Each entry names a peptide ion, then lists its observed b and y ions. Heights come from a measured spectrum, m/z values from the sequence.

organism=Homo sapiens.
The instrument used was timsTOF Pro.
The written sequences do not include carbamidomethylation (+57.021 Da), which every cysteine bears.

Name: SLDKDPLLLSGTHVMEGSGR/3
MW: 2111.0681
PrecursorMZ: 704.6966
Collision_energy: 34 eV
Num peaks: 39
201.123 33 b2
316.150 48 b3
376.194 83 y4
436.706 33 y8^2+
441.750 64 b8^2+
444.245 19 b4
487.230 44 y9^2+
498.292 48 b9^2+
505.237 66 y5
515.740 58 y10^2+
559.256 51 y11^2+
559.272 88 b5
570.319 79 b11^2+
615.798 83 y12^2+
620.843 23 b12^2+
636.277 64 y6
656.325 58 b6
672.340 36 y13^2+
689.372 80 b13^2+
728.882 80 y14^2+
735.345 51 y7
738.906 21 b14^2+
769.409 9 b7
777.409 100 y15^2+
804.427 30 b15^2+
834.922 27 y16^2+
872.404 26 y8
882.493 39 b8
898.970 31 y17^2+
956.483 53 y18^2+
973.452 20 y9
995.577 17 b9
1030.474 42 y10
1082.609 30 b10
1117.505 48 y11
1230.590 17 y12
1240.678 20 b12
1343.674 32 y13
1456.758 12 y14

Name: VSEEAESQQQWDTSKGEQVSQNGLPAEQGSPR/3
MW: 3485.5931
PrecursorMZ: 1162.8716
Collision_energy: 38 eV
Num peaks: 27
272.172 76 y2
316.150 61 b3
416.225 53 y4
445.193 25 b4
544.284 100 y5
645.273 42 b6
673.326 25 y6
744.363 53 y7
784.395 66 y15^2+
841.416 38 y8
860.363 48 b8
960.416 41 b17^2+
984.990 39 y19^2+
988.422 39 b9
1011.522 22 y10
1024.446 67 b18^2+
1073.980 10 b19^2+
1125.565 22 y11
1181.525 43 b21^2+
1250.097 45 y23^2+
1253.623 36 y12
1267.057 21 b23^2+
1323.599 58 b24^2+
1340.655 12 y13
1378.155 22 y25^2+
1407.644 36 b26^2+
1421.671 10 y26^2+

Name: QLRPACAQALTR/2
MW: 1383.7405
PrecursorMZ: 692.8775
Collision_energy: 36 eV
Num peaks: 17
276.167 38 y2
389.251 49 y3
398.251 75 b3
460.288 100 y4
566.341 9 b5
588.346 24 y5
659.383 35 y6
726.372 37 b6
797.409 21 b7
819.414 18 y7
890.451 9 y8
925.467 19 b8
987.504 86 y9
996.504 71 b9
1109.588 9 b10
1143.605 9 y10
1210.636 46 b11

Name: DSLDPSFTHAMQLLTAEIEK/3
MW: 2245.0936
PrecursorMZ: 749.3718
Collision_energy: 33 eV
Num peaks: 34
203.066 19 b2
276.155 5 y2
316.150 17 b3
345.687 15 y6^2+
389.239 19 y3
431.177 90 b4
458.771 21 y8^2+
518.282 8 y4
528.230 36 b5
536.241 15 b10^2+
588.321 15 y10^2+
589.319 50 y5
601.761 32 b11^2+
615.262 16 b6
665.790 17 b12^2+
690.367 52 y6
692.369 22 y12^2+
722.332 20 b13^2+
742.893 9 y13^2+
762.330 14 b7
778.874 15 b14^2+
803.451 16 y7
816.427 22 y14^2+
859.943 19 y15^2+
908.469 84 y16^2+
916.535 34 y8
965.983 100 y17^2+
1022.525 21 y18^2+
1044.594 9 y9
1071.474 7 b10
1175.634 19 y10
1202.515 10 b11
1246.671 12 y11
1383.730 16 y12

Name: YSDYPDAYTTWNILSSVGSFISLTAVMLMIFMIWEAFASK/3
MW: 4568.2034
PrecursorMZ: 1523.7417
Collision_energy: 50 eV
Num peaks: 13
305.182 100 y3
452.250 9 y4
523.287 34 y5
529.193 8 b4
652.330 23 y6
838.409 51 y7
944.482 31 y16^2+
951.493 20 y8
975.373 21 b8
1082.534 8 y9
1177.468 18 b10
1229.602 33 y10
1473.727 8 y12

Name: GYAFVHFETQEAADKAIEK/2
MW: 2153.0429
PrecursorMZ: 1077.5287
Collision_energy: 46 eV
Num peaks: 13
439.198 38 b4
460.277 100 y4
538.266 58 b5
588.372 15 y5
675.325 58 b6
703.398 38 y6
774.436 42 y7
822.393 61 b7
845.473 64 y8
951.436 92 b8
1309.585 20 b11
1332.664 42 y12
1479.733 52 y13

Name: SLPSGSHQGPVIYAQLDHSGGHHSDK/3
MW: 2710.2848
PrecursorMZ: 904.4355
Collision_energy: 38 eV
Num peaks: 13
481.215 52 y9^2+
486.231 61 y4
659.300 56 y12^2+
666.321 17 b7
737.333 74 y7
776.350 100 y14^2+
794.379 16 b8
824.365 29 y8
851.401 77 b9
875.942 32 b17^2+
1023.493 11 y19^2+
1045.009 13 b21^2+
1256.092 38 y24^2+

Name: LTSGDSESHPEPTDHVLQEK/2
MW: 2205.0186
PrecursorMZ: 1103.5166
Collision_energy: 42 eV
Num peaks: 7
517.298 53 y4
616.366 22 y5
690.294 100 b7
753.425 80 y6
914.385 100 b9
1140.480 39 b11
1292.648 43 y11

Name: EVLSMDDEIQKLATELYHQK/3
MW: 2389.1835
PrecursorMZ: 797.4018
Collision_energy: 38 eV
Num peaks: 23
229.118 89 b2
275.171 100 y2
342.202 23 b3
412.230 26 y3
429.234 46 b4
495.256 45 y8^2+
560.275 10 b5
575.294 23 y4
675.302 48 b6
688.378 20 y5
736.417 70 y12^2+
790.329 9 b7
800.938 21 y13^2+
817.420 46 y6
858.452 9 y14^2+
908.456 41 b16^2+
915.965 39 y15^2+
918.468 23 y7
981.485 55 y16^2+
1025.001 77 y17^2+
1081.544 19 y18^2+
1102.589 12 y9
1471.827 10 y12

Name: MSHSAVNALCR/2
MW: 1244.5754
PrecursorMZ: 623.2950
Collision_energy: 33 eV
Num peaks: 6
356.139 100 b3
443.171 66 b4
514.208 67 b5
732.382 100 y6
803.419 14 y7
890.451 71 y8

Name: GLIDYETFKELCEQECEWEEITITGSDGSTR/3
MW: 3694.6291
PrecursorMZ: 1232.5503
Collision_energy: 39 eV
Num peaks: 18
276.167 36 y2
363.199 19 y3
622.279 44 y6
679.301 17 y7
780.348 100 y8
893.432 26 y9
920.905 30 y16^2+
928.425 30 b15^2+
939.446 10 b8
994.480 8 y10
1107.564 46 y11
1113.976 21 y19^2+
1166.001 27 b18^2+
1309.667 39 b11
1315.055 31 y22^2+
1351.585 54 b21^2+
1365.649 9 y13
1509.175 28 b24^2+

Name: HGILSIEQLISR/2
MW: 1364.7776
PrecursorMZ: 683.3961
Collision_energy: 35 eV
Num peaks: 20
195.088 100 b2
262.151 30 y2
308.172 71 b3
375.235 43 y3
421.256 48 b4
488.319 29 y4
508.288 8 b5
616.378 21 y5
621.372 43 b6
745.420 31 y6
750.414 31 b7
858.504 52 y7
878.473 16 b8
945.536 52 y8
991.557 22 b9
1058.620 44 y9
1104.641 15 b10
1171.704 15 y10
1191.673 8 b11
1228.726 15 y11

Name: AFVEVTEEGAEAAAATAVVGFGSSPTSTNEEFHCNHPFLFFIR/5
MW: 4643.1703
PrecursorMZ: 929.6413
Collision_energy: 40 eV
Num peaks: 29
219.113 42 b2
288.203 82 y2
318.181 90 b3
435.271 82 y3
447.224 100 b4
546.292 88 b5
647.340 59 b6
675.842 53 y10^2+
776.383 51 b7
817.906 48 y12^2+
882.427 88 y13^2+
905.425 12 b8
939.545 74 y7
946.949 68 y14^2+
962.447 32 b9
1003.970 35 y15^2+
1033.484 48 b10
1054.494 79 y16^2+
1098.010 12 y17^2+
1148.534 91 y18^2+
1197.060 95 y19^2+
1233.563 30 b12
1240.576 15 y20^2+
1284.092 51 y21^2+
1304.600 54 b13
1312.603 15 y22^2+
1350.678 17 y10
1414.648 74 y24^2+
1464.182 12 y25^2+